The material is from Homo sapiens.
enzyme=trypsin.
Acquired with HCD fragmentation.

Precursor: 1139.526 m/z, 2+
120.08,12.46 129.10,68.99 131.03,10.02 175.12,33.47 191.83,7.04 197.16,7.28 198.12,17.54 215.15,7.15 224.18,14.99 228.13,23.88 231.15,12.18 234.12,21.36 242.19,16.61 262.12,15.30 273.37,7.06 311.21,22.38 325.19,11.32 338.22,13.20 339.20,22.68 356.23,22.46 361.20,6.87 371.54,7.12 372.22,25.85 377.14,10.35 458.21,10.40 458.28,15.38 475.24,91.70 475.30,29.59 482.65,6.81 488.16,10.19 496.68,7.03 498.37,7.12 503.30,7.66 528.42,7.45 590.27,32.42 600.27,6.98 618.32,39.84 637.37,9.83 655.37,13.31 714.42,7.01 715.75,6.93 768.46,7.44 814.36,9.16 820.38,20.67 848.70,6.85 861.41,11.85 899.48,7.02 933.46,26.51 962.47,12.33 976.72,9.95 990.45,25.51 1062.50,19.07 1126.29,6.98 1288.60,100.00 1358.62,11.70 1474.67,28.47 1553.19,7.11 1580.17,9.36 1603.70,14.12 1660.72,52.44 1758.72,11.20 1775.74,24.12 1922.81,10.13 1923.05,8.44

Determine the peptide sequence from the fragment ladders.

The precursor sits at m/z 1139.526 with charge 2+, so the neutral mass is 2277.037 Da.

From a start of water plus a proton (19.018), the y ions read from the C-terminal end:
y1 175.12: +156.10 = R
y2 361.20: +186.08 = W
y3 475.24: +114.04 = N
y4 590.27: +115.03 = D
y6 820.38: +230.11 = possibly E + T, or M + V (order not shown)
y7 933.46: +113.08 = L/I
y8 1062.50: +129.04 = E
y10 1288.60: +226.10 = possibly E + P (order not shown)
y 1474.67: +186.07 = possibly W, or A + D, or E + G (order not shown)
y 1603.70: +129.03 = E
y 1660.72: +57.02 = G
y 1775.74: +115.02 = maybe D
y 1922.81: +147.07 = F
Intact peptide (MH+) less the final y ion: 355.23 = a gap (residues unknown)

The b series goes from the N-terminus, and its starting value is a proton (1.007):
b2 242.19: +241.18 = possibly K + L/I (order not shown)
b3 356.23: +114.04 = N
b4 503.30: +147.07 = F
b5 618.32: +115.02 = maybe D
b 861.41: +243.09 = possibly D + Q, or E + N, or G + W (order not shown)
b 990.45: +129.04 = E

Given the precursor mass, the b ion at 861.41 and the y ion at 1474.67 break bonds that are 57.03 apart: G

Together the steps give [241.18]NF[115.02]GEGE[226.10]EL[230.11]DNWR, with each open stretch written as its mass. I and L are not distinguished.

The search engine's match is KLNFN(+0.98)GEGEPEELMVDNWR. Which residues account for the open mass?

The gap of 241.18 is KL, calculated 241.179.
The gap of 115.02 is N(+0.98), calculated 115.027.
The gap of 226.10 is PE, calculated 226.095.
The gap of 230.11 is MV, calculated 230.109.
Total: 2277.037 Da calculated, 2277.037 Da from the precursor.

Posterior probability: 99%
Ions assigned: 175.12 = y1 +R, 361.20 = y2 +W, 475.24 = y3 +N, 590.27 = y4 +D, 820.38 = y6 +MV, 933.46 = y7 +L, 1062.50 = y8 +E, 1288.60 = y10 +PE, 1474.67 = y12 +GE, 1603.70 = y13 +E, 1660.72 = y14 +G, 1775.74 = y15 +N(+0.98), 1922.81 = y16 +F, 242.19 = b2 +KL, 356.23 = b3 +N, 503.30 = b4 +F, 618.32 = b5 +N(+0.98), 861.41 = b8 +GEG, 990.45 = b9 +E, 458.21 = y3-NH3, 1758.72 = y15-NH3, 224.18 = b2-H2O, 338.22 = b3-H2O, 339.20 = b3-NH3, 600.27 = b11-NH3^2+, 475.30 = a4, 228.13 = int LN, 234.12 = int NF-CO, 262.12 = int NF, 377.14 = int NFN(+0.98), 120.08 = immonium F